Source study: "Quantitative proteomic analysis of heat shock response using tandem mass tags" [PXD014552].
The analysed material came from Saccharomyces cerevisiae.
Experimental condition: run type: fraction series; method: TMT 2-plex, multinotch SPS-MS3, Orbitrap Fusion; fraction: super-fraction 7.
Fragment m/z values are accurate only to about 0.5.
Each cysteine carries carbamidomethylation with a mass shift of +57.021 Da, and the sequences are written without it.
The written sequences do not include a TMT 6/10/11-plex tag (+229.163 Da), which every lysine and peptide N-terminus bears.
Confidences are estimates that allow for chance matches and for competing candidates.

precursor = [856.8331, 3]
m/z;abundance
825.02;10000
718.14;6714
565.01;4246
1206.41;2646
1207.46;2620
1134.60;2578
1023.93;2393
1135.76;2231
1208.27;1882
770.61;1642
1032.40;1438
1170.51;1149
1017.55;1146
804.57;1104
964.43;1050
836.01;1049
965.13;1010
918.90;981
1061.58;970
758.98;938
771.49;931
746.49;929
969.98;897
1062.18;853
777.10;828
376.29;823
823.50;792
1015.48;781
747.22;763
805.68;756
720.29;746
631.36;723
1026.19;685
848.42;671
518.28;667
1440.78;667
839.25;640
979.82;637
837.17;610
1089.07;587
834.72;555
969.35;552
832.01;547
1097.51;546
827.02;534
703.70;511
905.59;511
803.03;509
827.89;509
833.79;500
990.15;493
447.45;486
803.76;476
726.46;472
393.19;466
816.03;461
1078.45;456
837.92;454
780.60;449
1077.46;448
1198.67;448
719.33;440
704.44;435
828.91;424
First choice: YLCNALIKPYNEIAAK 99%
Modifications: only the fixed ones
Calculated mass: 2567.4754 Da
Explained intensity: 31%
Bonds covered: 9 of 15
Protein: 5'-deoxynucleotidase YBR242W (YBR242W, P38331)
Residues: 139-154
Organism: Saccharomyces cerevisiae
Peaks accounted for: 376.29 (y1), 393.19 (b1), 447.45 (y2), 518.28 (y3), 631.36 (y4), 718.14 (b8²⁺), 746.49 (y9²⁺), 803.03 (y10²⁺), 964.43 (b6), 969.98 (b12²⁺), 1017.55 (b13-NH3²⁺ or b13-H2O²⁺), 1026.19 (b13²⁺), 1032.40 (y14²⁺), 1061.58 (b14²⁺), 1077.46 (b7), 1134.60 (y8), 1135.76 (y8+i)